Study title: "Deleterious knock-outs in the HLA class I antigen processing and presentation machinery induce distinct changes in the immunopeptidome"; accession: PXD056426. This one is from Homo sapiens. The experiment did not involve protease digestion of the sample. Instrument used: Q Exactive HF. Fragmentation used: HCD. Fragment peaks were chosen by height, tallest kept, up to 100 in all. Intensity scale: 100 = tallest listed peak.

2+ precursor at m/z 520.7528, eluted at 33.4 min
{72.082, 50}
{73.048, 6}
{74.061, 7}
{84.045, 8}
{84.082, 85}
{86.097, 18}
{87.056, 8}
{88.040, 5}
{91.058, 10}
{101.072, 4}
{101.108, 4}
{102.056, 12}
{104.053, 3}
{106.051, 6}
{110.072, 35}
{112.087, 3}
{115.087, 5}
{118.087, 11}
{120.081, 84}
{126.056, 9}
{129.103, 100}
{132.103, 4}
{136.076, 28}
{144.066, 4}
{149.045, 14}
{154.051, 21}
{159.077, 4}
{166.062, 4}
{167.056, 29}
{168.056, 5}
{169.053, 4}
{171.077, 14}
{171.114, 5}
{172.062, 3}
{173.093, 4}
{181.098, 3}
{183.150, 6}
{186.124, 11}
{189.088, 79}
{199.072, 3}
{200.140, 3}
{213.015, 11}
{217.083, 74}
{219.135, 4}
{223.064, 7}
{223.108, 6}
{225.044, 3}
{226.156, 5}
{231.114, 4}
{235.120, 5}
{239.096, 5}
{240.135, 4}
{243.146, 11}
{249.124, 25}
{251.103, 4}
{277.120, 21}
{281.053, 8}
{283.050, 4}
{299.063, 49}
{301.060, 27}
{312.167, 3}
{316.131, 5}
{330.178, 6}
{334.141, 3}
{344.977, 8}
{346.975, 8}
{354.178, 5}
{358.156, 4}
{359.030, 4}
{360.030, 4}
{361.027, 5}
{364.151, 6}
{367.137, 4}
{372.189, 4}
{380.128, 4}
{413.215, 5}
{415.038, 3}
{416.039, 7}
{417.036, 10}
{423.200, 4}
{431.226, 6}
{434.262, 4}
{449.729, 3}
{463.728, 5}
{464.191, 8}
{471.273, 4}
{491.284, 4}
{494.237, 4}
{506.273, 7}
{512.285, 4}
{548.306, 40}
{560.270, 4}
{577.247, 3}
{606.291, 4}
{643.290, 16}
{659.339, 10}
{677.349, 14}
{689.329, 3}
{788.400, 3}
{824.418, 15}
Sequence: SEFEGGKSTV
Confidence: 99%
Next best: nothing close
Mods: none
Formula: C44H69N11O18
Error: +8.5 ppm
Intensity explained: 43%
Cleavages seen: 7 of 9
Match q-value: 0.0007
Species: Homo sapiens
Precursor neutral mass: 1039.491 Da
Residues the ladder does not order: S1-E2, K7-S8
Peak assignments:
72.08: immonium V
74.06: immonium T
84.05: immonium E-H2O
84.08: immonium K-NH3
101.11: immonium K
102.06: immonium E
118.09: y1+
120.08: immonium F
189.09: a2+
199.07: b2-H2O+
217.08: b2+
219.14: y2+
243.15: internal GGK
316.13: internal FEG-H2O
330.18: internal GGKS
334.14: internal FEG
364.15: b3+
372.19: internal EGGK
434.26: y4+
491.28: y5+
548.31: y6+
659.34: y7-H2O+
677.35: y7+
824.42: y8+